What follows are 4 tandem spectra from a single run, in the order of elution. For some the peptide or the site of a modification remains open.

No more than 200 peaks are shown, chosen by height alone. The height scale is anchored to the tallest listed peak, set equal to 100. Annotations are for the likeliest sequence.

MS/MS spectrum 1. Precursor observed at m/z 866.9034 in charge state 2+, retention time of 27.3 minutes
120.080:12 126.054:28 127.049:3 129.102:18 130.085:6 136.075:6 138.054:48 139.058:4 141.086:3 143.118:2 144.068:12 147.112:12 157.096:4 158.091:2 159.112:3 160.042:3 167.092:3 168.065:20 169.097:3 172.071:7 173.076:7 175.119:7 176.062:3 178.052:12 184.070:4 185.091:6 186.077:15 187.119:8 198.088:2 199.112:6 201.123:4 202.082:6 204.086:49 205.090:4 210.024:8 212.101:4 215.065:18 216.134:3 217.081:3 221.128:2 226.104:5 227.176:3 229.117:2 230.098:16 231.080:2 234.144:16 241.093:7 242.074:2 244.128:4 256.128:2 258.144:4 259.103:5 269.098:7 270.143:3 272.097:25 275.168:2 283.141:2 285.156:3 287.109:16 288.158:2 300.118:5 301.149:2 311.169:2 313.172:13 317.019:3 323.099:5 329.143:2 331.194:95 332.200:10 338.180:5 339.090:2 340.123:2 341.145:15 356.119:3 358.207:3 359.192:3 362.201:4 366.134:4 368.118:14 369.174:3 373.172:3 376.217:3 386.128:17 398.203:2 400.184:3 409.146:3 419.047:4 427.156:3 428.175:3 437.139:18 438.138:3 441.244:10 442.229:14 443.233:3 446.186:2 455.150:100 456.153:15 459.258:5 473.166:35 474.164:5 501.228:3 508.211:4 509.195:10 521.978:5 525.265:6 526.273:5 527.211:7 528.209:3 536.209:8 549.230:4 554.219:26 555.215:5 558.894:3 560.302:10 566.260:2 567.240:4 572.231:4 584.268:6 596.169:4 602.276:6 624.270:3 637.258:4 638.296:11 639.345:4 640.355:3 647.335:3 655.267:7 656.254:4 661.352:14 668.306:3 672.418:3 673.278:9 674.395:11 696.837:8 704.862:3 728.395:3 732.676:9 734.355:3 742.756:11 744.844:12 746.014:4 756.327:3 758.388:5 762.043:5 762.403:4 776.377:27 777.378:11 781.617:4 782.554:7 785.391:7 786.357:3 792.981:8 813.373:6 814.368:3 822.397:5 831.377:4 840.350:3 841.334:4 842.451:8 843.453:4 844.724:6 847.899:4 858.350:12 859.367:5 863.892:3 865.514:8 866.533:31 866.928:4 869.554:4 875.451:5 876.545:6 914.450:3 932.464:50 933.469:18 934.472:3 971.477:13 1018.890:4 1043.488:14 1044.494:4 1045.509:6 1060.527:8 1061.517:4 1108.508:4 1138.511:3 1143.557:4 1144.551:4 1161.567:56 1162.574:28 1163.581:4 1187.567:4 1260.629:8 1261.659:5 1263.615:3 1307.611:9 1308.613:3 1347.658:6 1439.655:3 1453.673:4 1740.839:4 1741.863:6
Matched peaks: [(129.102, "y1-H2O"), (130.085, "y1-NH3"), (147.112, "y1"), (157.096, "int(GV)"), (172.071, "int(GN)"), (184.070, "int(NS-H2O)"), (185.091, "int(PS)"), (201.123, "int(VT)"), (202.082, "int(NS)"), (215.065, "b2"), (216.134, "y2-H2O"), (217.081, "int(DT)"), (234.144, "y2"), (241.093, "int(GNS-H2O)"), (259.103, "int(GNS)"), (283.141, "int(NSV-H2O)"), (285.156, "int(QGV)"), (301.149, "int(NSV)"), (331.194, "y3"), (332.200, "y3 M+1"), (368.118, "b4-H2O"), (373.172, "int(GVDT)"), (386.128, "b4"), (400.184, "int(QGVD)"), (441.244, "y4-H2O"), (442.229, "y4-NH3"), (443.233, "y4-NH3 M+1"), (446.186, "int(DTTQ)"), (455.150, "b5-H2O"), (456.153, "b5-H2O M+1"), (459.258, "y4"), (473.166, "b5"), (554.219, "b6-H2O"), (560.302, "y5"), (572.231, "b6"), (655.267, "b7-H2O"), (656.254, "b7-NH3"), (661.352, "y6"), (673.278, "b7"), (776.377, "y7"), (777.378, "y7 M+1"), (840.350, "b9-H2O"), (841.334, "b9-NH3"), (858.350, "b9"), (875.451, "y8"), (914.450, "y9-H2O"), (932.464, "y9"), (933.469, "y9 M+1"), (934.472, "y9 M+2"), (1043.488, "y10-NH3"), (1044.494, "y10-NH3 M+1"), (1060.527, "y10"), (1143.557, "y11-H2O"), (1144.551, "y11-H2O M+1"), (1161.567, "y11"), (1162.574, "y11 M+1"), (1163.581, "y11 M+2"), (1260.629, "y12"), (1347.658, "y13")]
Sequence: [Formyl]-ADGNSVTQGVDTTQPSK 0.80

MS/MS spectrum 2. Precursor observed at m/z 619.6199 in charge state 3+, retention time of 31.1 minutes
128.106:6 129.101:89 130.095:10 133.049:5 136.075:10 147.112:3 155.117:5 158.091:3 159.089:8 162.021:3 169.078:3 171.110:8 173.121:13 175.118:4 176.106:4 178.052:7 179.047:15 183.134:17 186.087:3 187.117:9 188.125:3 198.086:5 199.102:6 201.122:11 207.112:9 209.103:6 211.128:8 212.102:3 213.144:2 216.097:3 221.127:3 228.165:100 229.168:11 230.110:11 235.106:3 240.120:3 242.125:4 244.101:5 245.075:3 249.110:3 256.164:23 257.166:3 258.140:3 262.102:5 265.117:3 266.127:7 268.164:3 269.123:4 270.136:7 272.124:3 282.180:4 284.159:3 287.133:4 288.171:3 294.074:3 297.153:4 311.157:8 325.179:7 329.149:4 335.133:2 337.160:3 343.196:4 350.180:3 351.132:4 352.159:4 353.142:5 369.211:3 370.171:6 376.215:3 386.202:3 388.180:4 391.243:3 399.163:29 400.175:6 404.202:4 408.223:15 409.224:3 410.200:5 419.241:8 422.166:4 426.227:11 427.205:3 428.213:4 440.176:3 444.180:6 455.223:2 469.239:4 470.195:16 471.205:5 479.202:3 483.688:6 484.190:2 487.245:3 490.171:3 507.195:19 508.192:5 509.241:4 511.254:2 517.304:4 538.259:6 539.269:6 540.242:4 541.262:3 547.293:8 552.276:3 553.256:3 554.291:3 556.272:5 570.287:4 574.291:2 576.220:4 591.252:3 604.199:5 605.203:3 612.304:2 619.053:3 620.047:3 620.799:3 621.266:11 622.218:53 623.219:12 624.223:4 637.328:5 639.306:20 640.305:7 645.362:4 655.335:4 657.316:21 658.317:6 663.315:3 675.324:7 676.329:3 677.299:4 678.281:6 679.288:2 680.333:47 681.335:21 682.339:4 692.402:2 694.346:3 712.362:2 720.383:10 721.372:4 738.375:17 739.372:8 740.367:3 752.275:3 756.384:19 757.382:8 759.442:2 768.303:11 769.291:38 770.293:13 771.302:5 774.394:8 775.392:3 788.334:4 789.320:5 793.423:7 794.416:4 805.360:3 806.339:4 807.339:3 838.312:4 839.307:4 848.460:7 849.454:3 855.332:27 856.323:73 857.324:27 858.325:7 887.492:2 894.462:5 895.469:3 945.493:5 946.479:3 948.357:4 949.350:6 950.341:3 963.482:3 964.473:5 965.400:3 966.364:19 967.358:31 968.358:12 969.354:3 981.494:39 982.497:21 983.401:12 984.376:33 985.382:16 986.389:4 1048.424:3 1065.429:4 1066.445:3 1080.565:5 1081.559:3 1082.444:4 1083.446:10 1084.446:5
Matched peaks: [(179.047, "y1"), (201.122, "b2"), (269.123, "int(TQG-H2O)"), (287.133, "int(TQG)"), (294.074, "y2"), (386.202, "b4"), (388.180, "int(TQGT)"), (444.180, "int(N[Deamidated]RGD)"), (469.239, "b5-H2O"), (483.688, "y8-H2O^2"), (484.190, "y8-H2O^2 M+1"), (487.245, "b5"), (490.171, "y4-NH3"), (507.195, "y4"), (570.287, "b6-H2O"), (622.218, "y5"), (623.219, "y5 M+1"), (624.223, "y5 M+2"), (657.316, "b7-H2O"), (658.317, "b7-H2O M+1"), (675.324, "b7"), (676.329, "b7 M+1"), (756.384, "b8-H2O"), (757.382, "b8-H2O M+1"), (769.291, "y6"), (770.293, "y6 M+1"), (771.302, "y6 M+2"), (774.394, "b8"), (775.392, "b8 M+1"), (838.312, "y7-H2O"), (856.323, "y7"), (857.324, "y7 M+1"), (858.325, "y7 M+2"), (966.364, "y8-H2O"), (967.358, "y8-NH3"), (968.358, "y8-NH3 M+1"), (969.354, "y8-NH3 M+2"), (984.376, "y8"), (985.382, "y8 M+1"), (986.389, "y8 M+2"), (1065.429, "y9-H2O"), (1083.446, "y9"), (1084.446, "y9 M+1")]
Sequence: VTQGTTSVVQSFN[Deamidated]RGDC[Carbamidomethyl] 0.99
Precursor mass error: +0.4 ppm | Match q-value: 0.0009

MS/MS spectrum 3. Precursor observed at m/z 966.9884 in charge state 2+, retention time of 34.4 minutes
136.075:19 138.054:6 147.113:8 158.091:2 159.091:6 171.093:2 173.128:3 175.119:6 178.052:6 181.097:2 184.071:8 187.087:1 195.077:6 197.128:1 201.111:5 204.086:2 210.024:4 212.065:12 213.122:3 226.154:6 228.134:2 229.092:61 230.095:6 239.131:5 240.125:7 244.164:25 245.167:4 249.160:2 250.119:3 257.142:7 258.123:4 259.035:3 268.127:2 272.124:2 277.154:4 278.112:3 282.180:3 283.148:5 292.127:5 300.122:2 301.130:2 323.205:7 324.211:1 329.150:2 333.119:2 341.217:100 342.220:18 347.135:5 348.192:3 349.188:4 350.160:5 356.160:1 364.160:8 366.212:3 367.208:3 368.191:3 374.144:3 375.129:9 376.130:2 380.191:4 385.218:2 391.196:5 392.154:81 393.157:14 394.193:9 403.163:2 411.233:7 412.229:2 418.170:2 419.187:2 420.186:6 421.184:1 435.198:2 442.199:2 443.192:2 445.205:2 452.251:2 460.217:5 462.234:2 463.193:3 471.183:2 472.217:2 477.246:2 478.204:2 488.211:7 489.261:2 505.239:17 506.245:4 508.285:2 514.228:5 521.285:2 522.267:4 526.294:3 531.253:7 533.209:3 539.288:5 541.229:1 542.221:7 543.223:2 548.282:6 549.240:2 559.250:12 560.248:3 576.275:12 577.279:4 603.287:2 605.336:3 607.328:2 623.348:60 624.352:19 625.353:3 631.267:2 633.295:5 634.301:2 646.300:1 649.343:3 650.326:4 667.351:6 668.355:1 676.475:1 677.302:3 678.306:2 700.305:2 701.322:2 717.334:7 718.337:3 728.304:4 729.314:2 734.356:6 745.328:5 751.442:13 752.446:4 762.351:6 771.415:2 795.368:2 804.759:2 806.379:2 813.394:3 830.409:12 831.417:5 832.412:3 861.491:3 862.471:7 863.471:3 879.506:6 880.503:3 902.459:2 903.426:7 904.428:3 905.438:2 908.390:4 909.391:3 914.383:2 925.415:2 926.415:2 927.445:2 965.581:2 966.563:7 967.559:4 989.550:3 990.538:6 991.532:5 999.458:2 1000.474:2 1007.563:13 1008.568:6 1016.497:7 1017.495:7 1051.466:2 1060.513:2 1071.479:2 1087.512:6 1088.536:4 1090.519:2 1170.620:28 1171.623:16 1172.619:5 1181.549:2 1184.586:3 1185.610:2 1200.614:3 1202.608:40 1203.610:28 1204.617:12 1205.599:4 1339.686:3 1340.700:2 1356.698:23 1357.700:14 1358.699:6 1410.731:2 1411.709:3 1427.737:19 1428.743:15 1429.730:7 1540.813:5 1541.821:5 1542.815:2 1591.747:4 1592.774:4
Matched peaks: [(147.113, "y1"), (159.091, "imm(W)"), (173.128, "a2"), (226.154, "y2-H2O"), (244.164, "y2"), (245.167, "y2 M+1"), (323.205, "y3-H2O"), (324.211, "y3-H2O M+1"), (341.217, "y3"), (342.220, "y3 M+1"), (348.192, "b3"), (380.191, "int(PGQP)"), (385.218, "int(QQK)"), (393.157, "int(FMN)"), (411.233, "int(QKPG)"), (452.251, "y4-NH3"), (477.246, "int(PGQPP)"), (526.294, "y5"), (623.348, "y6"), (624.352, "y6 M+1"), (625.353, "y6 M+2"), (751.442, "y7"), (752.446, "y7 M+1"), (862.471, "y8-NH3"), (863.471, "y8-NH3 M+1"), (879.506, "y8"), (880.503, "y8 M+1"), (908.390, "b7-H2O"), (909.391, "b7-H2O M+1"), (926.415, "b7"), (990.538, "y9-NH3"), (1007.563, "y9"), (1008.568, "y9 M+1"), (1592.774, "b13")]
Sequence: ISFMNWFQQKPGQPPK 0.99
Precursor mass error: -4.8 ppm | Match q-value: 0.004

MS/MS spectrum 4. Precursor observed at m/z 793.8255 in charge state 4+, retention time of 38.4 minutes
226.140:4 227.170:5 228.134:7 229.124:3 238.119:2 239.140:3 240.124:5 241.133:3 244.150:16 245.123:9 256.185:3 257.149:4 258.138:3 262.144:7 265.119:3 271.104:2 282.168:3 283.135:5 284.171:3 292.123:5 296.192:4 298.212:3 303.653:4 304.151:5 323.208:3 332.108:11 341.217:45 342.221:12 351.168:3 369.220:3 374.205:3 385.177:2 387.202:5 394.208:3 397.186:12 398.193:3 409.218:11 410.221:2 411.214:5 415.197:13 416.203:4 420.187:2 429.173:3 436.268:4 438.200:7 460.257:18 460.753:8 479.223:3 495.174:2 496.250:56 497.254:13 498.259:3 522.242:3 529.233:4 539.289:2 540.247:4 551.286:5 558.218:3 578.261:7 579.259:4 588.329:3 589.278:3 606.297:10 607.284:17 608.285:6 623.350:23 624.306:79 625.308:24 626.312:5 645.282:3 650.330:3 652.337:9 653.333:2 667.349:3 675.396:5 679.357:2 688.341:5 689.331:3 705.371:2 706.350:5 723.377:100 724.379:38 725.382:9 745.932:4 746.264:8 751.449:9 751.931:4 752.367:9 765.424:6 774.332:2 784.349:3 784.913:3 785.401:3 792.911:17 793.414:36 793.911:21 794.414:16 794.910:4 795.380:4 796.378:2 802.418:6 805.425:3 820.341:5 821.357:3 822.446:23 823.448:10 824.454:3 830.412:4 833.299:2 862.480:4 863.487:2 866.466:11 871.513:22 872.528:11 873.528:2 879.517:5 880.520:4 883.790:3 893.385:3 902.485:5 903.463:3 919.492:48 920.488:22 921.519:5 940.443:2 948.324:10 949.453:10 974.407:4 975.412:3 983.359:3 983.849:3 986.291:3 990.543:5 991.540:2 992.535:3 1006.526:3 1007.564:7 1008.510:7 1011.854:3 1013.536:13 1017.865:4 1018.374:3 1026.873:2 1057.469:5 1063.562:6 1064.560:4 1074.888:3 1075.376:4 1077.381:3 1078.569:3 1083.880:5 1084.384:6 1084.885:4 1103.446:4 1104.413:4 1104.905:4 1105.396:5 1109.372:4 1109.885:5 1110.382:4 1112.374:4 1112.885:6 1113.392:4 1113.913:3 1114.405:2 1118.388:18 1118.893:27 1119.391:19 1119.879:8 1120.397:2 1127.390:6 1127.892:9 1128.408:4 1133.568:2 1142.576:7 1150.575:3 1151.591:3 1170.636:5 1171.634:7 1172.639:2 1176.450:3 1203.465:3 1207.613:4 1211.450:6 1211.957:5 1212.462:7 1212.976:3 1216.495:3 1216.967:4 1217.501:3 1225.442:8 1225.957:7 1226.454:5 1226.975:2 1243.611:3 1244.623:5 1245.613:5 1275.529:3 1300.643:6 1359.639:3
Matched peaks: [(228.134, "int(QV)"), (245.123, "y2-NH3"), (265.119, "int(YT)"), (303.653, "y5-H2O^2"), (304.151, "y5-NH3^2"), (332.108, "b3"), (409.218, "y3"), (410.221, "y3 M+1"), (460.257, "y8^2"), (479.223, "y4-NH3"), (495.174, "b4"), (496.250, "y4"), (497.254, "y4 M+1"), (498.259, "y4 M+2"), (606.297, "y5-H2O"), (607.284, "y5-NH3"), (608.285, "y5-NH3 M+1"), (624.306, "y5"), (625.308, "y5 M+1"), (626.312, "y5 M+2"), (705.371, "y6-H2O"), (706.350, "y6-NH3"), (723.377, "y6"), (724.379, "y6 M+1"), (725.382, "y6 M+2"), (805.425, "y7-NH3"), (822.446, "y7"), (823.448, "y7 M+1"), (824.454, "y7 M+2"), (833.299, "b7"), (883.790, "b14^2"), (893.385, "y24^3"), (902.485, "y8-NH3"), (919.492, "y8"), (920.488, "y8 M+1"), (948.324, "b8"), (983.359, "b16^2"), (1006.526, "y9"), (1011.854, "b17^2"), (1063.562, "y10"), (1064.560, "y10 M+1"), (1074.888, "b19-H2O^2"), (1075.376, "b19-NH3^2"), (1083.880, "b19^2"), (1084.384, "b19^2 M+1"), (1084.885, "b19^2 M+2"), (1118.388, "b20-H2O^2"), (1118.893, "b20-H2O^2 M+1"), (1119.391, "b20-H2O^2 M+2"), (1127.390, "b20^2"), (1127.892, "b20^2 M+1"), (1133.568, "y11-NH3"), (1150.575, "y11"), (1207.613, "y12"), (1216.967, "b22-NH3^2"), (1225.442, "b22^2")]
Sequence: SDEYNSHDEYTC[Carbamidomethyl]QVAQGSGSPVVQSFSR with a calcium ion in place of two protons (+37.947 Da) (unlocalised) 0.40

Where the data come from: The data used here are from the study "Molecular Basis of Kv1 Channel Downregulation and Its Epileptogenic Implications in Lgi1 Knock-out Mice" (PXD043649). The sample was obtained from Mus musculus. Sample details: extract: anti-Kv1.2 immunoprecipitate (CHAPS-solubilised). Digestion of the proteins employed trypsin. The instrument was Q Exactive.